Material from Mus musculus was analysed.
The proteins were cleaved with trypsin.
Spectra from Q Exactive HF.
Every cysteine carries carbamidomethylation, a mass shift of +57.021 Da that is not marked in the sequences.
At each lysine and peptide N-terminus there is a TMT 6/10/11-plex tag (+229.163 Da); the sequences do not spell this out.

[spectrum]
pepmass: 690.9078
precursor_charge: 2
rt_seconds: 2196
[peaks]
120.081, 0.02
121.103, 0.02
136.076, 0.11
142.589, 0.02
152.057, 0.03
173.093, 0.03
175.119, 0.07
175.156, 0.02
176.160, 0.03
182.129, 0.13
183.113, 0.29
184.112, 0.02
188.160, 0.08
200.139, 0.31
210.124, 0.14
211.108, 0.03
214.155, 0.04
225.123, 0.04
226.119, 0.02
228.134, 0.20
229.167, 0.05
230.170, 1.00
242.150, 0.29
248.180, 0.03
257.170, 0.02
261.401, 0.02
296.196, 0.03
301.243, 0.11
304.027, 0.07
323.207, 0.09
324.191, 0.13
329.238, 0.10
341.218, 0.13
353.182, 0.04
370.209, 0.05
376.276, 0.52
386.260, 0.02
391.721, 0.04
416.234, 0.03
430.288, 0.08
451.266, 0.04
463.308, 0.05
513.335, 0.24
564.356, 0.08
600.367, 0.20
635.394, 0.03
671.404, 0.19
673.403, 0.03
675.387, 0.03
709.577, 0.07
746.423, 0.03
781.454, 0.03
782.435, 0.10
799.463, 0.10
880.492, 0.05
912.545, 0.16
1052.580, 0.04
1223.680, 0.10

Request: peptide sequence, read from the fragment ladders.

With m/z 690.9078 and charge 2+, the precursor has a neutral mass of 1379.801 Da.

y ladder (C-terminus first), start = water + proton (19.018):
y1 376.276: +357.258 = K(+229.16)
y2 463.308: +87.032 = S
y3 564.356: +101.048 = T
y4 635.394: +71.038 = A
y(n) 880.492: +245.098 = a gap consistent with M + N
y(n) 1052.580: +172.088 = a gap consistent with A + T
From the last y ion to the whole peptide (MH+): 328.23 = V with the terminal +229.16

Stepping through the b ions from the N-terminus, beginning from a proton (1.007):
b1 329.238: +328.231 = V with the terminal +229.16
b2 430.288: +101.050 = T
b(n) 675.387: +245.099 = a gap consistent with M + N
b(n) 746.423: +71.036 = A

The complement of y 880.492 lies 71.04 from b 430.288: A
The complement of y 880.492 lies 174.06 from b 675.387: a mass that would fit S + S

What the steps support is VTA(174.06 Da)AATSK; they leave the rest open.

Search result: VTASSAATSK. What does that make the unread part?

The gap of 174.06 is SS, calculated 174.064.
Whole peptide: calculated 1379.803 Da, measured 1379.801.

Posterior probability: 0.99
Peak annotations: 230.170 intact tag; 301.243 a1; 329.238 b1; 376.276 y1; 430.288 b2; 463.308 y2; 564.356 y3; 635.394 y4; 675.387 b5; 746.423 b6; 880.492 y7; 1052.580 y9